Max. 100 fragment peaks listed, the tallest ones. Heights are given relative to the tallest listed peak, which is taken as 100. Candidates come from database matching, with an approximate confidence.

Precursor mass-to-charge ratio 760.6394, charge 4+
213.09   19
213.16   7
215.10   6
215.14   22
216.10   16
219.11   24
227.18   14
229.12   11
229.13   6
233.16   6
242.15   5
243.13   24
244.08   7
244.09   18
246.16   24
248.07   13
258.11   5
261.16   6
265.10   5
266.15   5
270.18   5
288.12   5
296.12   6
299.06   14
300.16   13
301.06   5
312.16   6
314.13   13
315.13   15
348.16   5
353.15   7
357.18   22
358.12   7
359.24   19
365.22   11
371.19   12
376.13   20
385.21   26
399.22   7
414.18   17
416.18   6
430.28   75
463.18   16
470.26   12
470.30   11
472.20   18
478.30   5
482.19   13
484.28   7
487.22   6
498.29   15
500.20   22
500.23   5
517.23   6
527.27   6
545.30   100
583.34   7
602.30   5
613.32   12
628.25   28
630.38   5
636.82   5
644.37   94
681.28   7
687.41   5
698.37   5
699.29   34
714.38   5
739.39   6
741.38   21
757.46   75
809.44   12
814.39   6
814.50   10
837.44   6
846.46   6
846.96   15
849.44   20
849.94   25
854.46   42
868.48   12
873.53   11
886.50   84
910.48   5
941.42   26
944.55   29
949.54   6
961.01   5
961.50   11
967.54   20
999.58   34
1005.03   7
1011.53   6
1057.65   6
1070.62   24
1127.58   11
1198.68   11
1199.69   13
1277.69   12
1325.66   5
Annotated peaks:
y2 +AR: 246.16
y3 +L: 359.24
y4 +A: 430.28
y5 +D: 545.30
y6 +V: 644.37
y7 +I: 757.46
y8 +E: 886.50
y9 +L: 999.58
y10 +A: 1070.62
y11 +Q: 1198.68
y16²⁺: 849.44
b3 +LGV: 270.18
b4 +D: 385.21
b5 +I: 498.29
b6 +D: 613.32
b7 +Q: 741.38
b8 +L: 854.46
b9 +L: 967.54
b10 +C[+57.0215]: 1127.58
y2-NH3: 229.13
y8-H2O: 868.48
b8-NH3: 837.44
b9-H2O: 949.54
a5: 470.30
internal PD: 213.09
internal IV: 213.16
internal VD: 215.10
internal LE-CO: 215.14
internal SQ: 216.10
internal LL: 227.18
internal DI: 229.12
internal QL: 242.15
internal LE: 243.13
internal DQ: 244.09
internal C[+57.0215]S: 248.07
internal EQ: 258.11
internal TGE: 288.12
internal PDT-H2O: 296.12
internal DAL: 300.16
internal PDT: 314.13
internal GEQ: 315.13
internal IDQ: 357.18
internal C[+57.0215]SQ-H2O: 358.12
internal DALA: 371.19
internal C[+57.0215]SQ: 376.13
internal IVDA: 399.22
internal TGEQ: 416.18
internal IDQL: 470.26
internal DIDQ: 472.20
internal PDTGE: 500.20
internal PDTGEQ: 628.25
y16²⁺ isotope: 849.94
y11 isotope: 1199.69
Peptide matches:
1) LGVDIDQLLC[+57.0215]SQPDTGEQALEIVDALAR: 99%
Formula: C129H215N35O47S
Matched intensity: 72%
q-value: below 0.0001
Neutral mass: 3038.528 Da
Order taken from the database: L1-V3, S11-Q12, P13-E17, A27-R28

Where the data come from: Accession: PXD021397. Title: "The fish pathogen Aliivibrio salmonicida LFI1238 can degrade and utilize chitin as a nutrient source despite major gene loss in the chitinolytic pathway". The material is from Aliivibrio salmonicida LFI1238. Recorded for this sample: strain: LFI1238; medium: minimal medium with 1% beta-chitin as sole carbon source; time: mid-exponential phase. Digestion enzyme: trypsin. MS2 spectra: HCD, acquired on Q Exactive.